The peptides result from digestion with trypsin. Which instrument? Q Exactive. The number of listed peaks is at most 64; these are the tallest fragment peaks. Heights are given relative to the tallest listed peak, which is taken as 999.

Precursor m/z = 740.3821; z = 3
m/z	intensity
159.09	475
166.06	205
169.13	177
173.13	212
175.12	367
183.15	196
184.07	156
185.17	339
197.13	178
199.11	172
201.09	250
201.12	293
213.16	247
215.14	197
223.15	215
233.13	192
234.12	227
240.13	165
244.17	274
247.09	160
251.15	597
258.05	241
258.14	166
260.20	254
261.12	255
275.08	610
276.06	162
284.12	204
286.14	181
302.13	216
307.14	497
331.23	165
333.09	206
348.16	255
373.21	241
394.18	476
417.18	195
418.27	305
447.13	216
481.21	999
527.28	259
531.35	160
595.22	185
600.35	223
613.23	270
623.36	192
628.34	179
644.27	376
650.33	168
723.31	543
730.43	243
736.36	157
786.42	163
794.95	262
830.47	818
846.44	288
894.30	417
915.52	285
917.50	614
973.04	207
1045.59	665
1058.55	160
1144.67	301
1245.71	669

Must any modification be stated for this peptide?
Yes, the peptide has carbamidomethylation on C2.

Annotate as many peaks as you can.
260.20 [y2 +LK]; 331.23 [y3 +A]; 418.27 [y4 +S]; 531.35 [y5 +L]; 917.50 [y9]; 1045.59 [y10 +K]; 1144.67 [y11 +V]; 1245.71 [y12 +T]; 623.36 [y12^2]; 730.43 [y14^2 +TI]; 794.95 [y15^2 +E]; 830.47 [y16^2 +A]; 915.52 [y18^2 +GI]; 973.04 [y19^2 +D]; 275.08 [b2 +NC(+57.02)]; 447.13 [b4 +DG]; 201.12 [y4-NH3^2]; 258.05 [b2-NH3]; 247.09 [a2]; 284.12 [internal AET-H2O]; 286.14 [internal DGI]; 302.13 [internal AET]; 333.09 [internal C(+57.02)DG]

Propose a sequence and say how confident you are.
* NC(+57.02)DGIAETITVKDEAALSALK (confidence 99%)